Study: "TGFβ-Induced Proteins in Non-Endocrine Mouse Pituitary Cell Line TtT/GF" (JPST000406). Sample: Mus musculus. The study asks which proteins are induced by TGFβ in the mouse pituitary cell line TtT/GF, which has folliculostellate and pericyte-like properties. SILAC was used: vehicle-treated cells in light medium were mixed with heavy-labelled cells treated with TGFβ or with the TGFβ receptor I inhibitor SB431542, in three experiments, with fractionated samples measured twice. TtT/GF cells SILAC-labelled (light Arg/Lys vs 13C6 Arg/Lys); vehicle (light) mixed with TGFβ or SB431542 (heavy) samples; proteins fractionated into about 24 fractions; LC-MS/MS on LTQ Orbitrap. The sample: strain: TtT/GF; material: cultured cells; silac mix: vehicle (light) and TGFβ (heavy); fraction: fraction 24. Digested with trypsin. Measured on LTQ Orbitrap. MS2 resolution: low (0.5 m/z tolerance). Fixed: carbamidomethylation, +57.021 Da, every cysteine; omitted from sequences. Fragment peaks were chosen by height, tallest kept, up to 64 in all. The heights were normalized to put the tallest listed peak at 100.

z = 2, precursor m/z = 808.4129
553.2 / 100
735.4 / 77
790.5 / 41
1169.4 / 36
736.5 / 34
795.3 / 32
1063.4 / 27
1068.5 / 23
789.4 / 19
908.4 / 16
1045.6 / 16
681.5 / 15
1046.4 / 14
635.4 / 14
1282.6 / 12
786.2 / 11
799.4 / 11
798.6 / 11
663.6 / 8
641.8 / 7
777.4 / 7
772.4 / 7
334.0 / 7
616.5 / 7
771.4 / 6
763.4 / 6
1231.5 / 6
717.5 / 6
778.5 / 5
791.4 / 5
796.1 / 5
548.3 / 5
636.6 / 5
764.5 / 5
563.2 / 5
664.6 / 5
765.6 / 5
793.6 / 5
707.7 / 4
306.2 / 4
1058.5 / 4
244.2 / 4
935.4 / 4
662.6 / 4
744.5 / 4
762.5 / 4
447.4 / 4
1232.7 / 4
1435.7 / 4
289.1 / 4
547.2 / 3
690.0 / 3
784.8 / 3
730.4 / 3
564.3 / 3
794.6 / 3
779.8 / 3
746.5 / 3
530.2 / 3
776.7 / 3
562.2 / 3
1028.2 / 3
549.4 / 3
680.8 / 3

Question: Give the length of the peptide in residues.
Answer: Number of residues: 12.

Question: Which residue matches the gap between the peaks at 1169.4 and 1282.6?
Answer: The interval measures 113.2 and matches leucine or isoleucine (L/I), residue mass 113.1.

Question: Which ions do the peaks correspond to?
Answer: y4 (553.2), y6 (795.3), y7 (908.4), y8 (1068.5), y9 (1169.4), y10 (1282.6), y10(2+) (641.8), b2 (334.0), b4 (548.3), b7 (935.4), b8 (1063.4), b11 (1435.7), b4-H2O (530.2), precursor-H2O(2+) (799.4)

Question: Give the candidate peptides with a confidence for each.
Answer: WFLTCINQPQFR[Label:13C(6)] [0.99]

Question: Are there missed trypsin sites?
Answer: Zero missed sites.

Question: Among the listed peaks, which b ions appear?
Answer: b2, b4, b7, b8 and b11.

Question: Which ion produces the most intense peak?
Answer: Identity of m/z 553.2: y4 - the last 4 residues (PQFR), charge 1+.

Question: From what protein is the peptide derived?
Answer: Elongation factor 1-gamma (Eef1g, Q9D8N0), residues 190 to 201.